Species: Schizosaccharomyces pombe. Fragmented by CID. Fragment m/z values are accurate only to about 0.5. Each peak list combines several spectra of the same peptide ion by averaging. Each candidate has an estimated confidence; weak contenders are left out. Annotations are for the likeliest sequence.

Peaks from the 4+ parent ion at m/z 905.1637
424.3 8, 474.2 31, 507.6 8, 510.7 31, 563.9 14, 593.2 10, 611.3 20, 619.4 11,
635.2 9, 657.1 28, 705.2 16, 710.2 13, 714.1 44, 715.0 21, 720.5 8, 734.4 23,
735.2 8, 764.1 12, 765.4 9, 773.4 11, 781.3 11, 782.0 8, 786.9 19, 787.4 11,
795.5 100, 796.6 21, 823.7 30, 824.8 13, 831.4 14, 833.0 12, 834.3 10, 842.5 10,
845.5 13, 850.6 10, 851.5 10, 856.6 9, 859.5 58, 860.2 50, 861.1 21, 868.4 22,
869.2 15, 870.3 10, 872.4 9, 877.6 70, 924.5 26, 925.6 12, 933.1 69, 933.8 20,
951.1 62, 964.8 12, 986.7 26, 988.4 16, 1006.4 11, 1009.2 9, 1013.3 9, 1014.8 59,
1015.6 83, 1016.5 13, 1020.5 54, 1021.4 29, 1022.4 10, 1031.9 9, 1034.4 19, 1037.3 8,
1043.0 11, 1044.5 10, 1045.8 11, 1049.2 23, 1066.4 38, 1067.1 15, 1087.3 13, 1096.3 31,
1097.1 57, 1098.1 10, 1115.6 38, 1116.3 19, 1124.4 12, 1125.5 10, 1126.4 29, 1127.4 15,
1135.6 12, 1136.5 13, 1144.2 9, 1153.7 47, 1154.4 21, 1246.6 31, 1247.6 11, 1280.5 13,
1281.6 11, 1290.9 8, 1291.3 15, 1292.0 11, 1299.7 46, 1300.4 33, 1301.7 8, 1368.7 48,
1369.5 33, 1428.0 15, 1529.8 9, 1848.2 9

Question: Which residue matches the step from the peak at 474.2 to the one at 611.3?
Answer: The gap is 137.1, which matches histidine (H), residue mass 137.1.

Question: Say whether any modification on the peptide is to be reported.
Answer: Yes - carbamidomethylation on C2.

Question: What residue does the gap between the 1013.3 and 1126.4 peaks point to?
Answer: The gap equals 113.1 and corresponds to leucine or isoleucine (L/I), which has a residue mass of 113.1.

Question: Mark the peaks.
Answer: 474.2 -> y4+ | 611.3 -> y5+ | 710.2 -> y6+ | 1020.5 -> y9+ | 510.7 -> y9++ | 1135.6 -> y10+ | 877.6 -> y15++ | 951.1 -> y16++ | 986.7 -> y17++ | 1014.8 -> y18++ | 1153.7 -> y20++ | 1246.6 -> y21++ | 988.4 -> y25+++ | 1066.4 -> y27+++ | 1115.6 -> y28+++ | 1013.3 -> b8+ | 1126.4 -> b9+ | 563.9 -> b9++ | 714.1 -> b11++ | 795.5 -> b12++ | 859.5 -> b14++ | 933.1 -> b15++ | 1045.8 -> b17++ | 1299.7 -> b21++ | 1124.4 -> b28+++ | 593.2 -> y5-H2O+ | 1096.3 -> b18++ or y19++ | 1021.4 -> y9+ isotope | 1127.4 -> b9+ isotope

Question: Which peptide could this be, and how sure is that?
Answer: NC[+57.0215]FPHHGYIWNYGAFPQTYEDPNVVHPETK (prob. 0.99)

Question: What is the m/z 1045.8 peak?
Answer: m/z 1045.8 is assigned as b17++, that is, the first 17 residues (NCFPHHGYIWNYGAFPQ), charge 2+.

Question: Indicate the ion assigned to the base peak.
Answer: m/z 795.5 is identified as b12++, representing the first 12 residues (NCFPHHGYIWNY), charge 2+.